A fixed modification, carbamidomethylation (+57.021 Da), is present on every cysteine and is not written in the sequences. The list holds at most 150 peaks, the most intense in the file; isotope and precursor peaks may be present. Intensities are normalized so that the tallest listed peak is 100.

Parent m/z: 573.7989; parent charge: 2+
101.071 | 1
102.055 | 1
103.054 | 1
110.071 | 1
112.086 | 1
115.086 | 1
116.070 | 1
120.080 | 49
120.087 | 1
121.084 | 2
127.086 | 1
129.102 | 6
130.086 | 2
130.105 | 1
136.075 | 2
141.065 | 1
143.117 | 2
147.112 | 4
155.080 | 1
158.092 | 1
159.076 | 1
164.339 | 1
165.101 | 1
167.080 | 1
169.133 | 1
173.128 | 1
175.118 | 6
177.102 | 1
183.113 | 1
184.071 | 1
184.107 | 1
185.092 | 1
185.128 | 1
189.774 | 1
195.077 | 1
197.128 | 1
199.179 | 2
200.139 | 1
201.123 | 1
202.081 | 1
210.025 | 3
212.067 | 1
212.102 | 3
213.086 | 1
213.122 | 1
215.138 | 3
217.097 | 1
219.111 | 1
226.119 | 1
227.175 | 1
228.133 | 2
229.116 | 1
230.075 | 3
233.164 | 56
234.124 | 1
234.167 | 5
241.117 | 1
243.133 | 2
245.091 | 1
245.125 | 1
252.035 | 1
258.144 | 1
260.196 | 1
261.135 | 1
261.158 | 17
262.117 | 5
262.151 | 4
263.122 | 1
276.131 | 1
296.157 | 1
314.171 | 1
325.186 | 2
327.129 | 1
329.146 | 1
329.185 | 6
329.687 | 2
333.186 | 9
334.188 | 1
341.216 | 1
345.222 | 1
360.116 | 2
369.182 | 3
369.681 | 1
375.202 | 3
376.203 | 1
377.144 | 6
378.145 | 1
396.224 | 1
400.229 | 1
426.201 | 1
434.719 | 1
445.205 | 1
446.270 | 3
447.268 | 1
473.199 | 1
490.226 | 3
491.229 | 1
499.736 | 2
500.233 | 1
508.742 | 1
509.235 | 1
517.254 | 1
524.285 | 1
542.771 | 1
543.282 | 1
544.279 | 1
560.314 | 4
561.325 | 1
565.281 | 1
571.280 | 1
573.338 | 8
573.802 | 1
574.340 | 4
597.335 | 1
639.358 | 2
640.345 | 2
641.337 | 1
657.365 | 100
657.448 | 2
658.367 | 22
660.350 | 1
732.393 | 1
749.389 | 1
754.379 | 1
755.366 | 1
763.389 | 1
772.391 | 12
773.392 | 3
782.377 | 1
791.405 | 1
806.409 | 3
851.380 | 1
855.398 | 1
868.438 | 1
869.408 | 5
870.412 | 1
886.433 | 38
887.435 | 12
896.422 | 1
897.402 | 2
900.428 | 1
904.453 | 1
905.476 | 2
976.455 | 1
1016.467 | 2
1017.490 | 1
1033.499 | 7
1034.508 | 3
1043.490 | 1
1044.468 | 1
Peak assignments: 175.118 y1, 262.151 y2, 333.186 y3, 446.270 y4, 560.314 y5, 657.365 y6, 329.185 y6^2+, 772.391 y7, 886.433 y8, 1033.499 y9, 517.254 y9^2+, 261.158 b2, 375.202 b3, 490.226 b4, 158.092 y1-NH3, 245.125 y2-NH3, 543.282 y5-NH3, 639.358 y6-H2O, 754.379 y7-H2O, 755.366 y7-NH3, 869.408 y8-NH3, 434.719 y8-H2O^2+, 1016.467 y9-NH3, 508.742 y9-NH3^2+, 473.199 b4-NH3, 233.164 a2, 565.281 parent-NH3^2+, 141.065 int. AS-H2O, 159.076 int. AS, 184.107 int. PN-CO, 185.092 int. DP-CO, 185.128 int. IA, 200.139 int. NI-CO, 202.081 int. ND-CO, 212.102 int. PN, 213.086 int. DP, 228.133 int. NI, 230.075 int. ND, 234.124 int. FN-CO, 262.117 int. FN, 325.186 int. PNI, 327.129 int. NDP, 377.144 int. FND, 396.224 int. PNIA, 112.086 imm R-NH3, 120.080 imm F, 121.084 imm F iso1, 234.167 a2 iso1, 263.122 int. FN iso1, 329.687 y6^2+ iso1, 334.188 y3 iso1, 376.203 b3 iso1, 378.145 int. FND iso1, 491.229 b4 iso1, 658.367 y6 iso1, 773.392 y7 iso1, 870.412 y8-NH3 iso1, 887.435 y8 iso1, 1034.508 y9 iso1
Proposed sequence: LFNDPNIASR, 99%
Precursor error: +0.3 ppm
Backbone bonds with an ion: 9 of 9
Source protein: Myosin-2 heavy chain (mhcA, P08799)
Residues: 611-620
Taxon: Dictyostelium discoideum

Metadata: The study's record names Dictyostelium discoideum and Salmonella enterica subsp. enterica serovar Typhimurium str. 14028S. Recorded for this sample: fraction: gel slice 3. Enzyme: trypsin. These are HCD spectra acquired on Q Exactive.